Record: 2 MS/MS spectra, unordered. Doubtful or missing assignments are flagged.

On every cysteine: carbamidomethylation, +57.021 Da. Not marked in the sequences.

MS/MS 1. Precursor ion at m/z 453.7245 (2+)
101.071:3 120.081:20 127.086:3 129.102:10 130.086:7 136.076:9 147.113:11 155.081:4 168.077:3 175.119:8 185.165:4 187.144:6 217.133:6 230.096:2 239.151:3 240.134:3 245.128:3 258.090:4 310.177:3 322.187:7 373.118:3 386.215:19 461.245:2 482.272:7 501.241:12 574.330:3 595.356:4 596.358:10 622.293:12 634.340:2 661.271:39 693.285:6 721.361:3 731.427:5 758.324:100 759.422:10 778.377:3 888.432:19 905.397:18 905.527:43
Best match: QGVGQ[Deamidated]NFR (prob. 0.55); QGVGQN[Deamidated]FR (prob. 0.30)
Localization is not certain.
Assignments for the first candidate: 175.119 is y1, 322.187 is y2, 622.293 is y5, 721.361 is y6, 778.377 is y7, 168.077 is b2-H2O, 101.071 is a1, 120.081 is immonium F

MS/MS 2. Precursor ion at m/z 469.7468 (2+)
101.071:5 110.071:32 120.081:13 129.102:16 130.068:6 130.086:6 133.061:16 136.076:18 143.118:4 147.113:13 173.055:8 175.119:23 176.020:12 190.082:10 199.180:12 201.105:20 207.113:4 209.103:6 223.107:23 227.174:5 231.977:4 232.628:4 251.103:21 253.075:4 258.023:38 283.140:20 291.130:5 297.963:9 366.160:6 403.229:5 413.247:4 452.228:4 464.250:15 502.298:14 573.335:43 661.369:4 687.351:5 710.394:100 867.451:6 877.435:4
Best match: [Delta:H(2)C(2)]-AMHAVIDR (prob. 0.75)
Assignments: 175.119 is y1, 403.229 is y3, 502.298 is y4, 573.335 is y5, 710.394 is y6, 366.160 is b3, 201.105 is a2, 209.103 is int. HA, 110.071 is immonium H

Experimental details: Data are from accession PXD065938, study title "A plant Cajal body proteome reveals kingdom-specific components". Biological source: Nicotiana benthamiana. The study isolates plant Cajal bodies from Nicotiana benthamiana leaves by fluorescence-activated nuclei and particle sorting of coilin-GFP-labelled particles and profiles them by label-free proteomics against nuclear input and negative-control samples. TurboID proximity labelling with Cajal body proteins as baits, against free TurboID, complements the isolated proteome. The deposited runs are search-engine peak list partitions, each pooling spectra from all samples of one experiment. The proteins underwent trypsin digestion. The peak lists were processed by MaxQuant, which moves fragments of known charge to their 1+ m/z.